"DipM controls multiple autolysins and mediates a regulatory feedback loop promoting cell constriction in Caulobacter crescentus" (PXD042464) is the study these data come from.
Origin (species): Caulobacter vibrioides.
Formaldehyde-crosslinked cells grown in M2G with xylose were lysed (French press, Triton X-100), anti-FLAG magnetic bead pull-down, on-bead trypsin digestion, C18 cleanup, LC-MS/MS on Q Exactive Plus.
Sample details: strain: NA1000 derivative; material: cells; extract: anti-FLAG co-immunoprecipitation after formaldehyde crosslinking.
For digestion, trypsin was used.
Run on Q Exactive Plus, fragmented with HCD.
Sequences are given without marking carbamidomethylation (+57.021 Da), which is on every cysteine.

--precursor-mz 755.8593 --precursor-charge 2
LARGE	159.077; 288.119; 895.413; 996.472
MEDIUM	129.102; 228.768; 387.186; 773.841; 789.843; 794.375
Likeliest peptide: TGEVQTTGGNANSFK (confidence 90%)
Modifications: none; Formula: C62H99N19O25; Precursor mass error: -1.3 ppm; Intensity explained: 84%; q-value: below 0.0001; Protein: TadG-related pilus assembly protein CpaJ (cpaJ, A0A0H3CC41); Taxon: Caulobacter vibrioides; Neutral mass: 1509.704 Da; Order not shown by the fragments: T1-G2, G8-K15
Labelled peaks:
m/z 794.38: y8+
m/z 895.41: y9+ +T
m/z 996.47: y10+ +T
m/z 159.08: b2+ +TG
m/z 288.12: b3+ +E
m/z 387.19: b4+ +V
m/z 129.10: y1-H2O+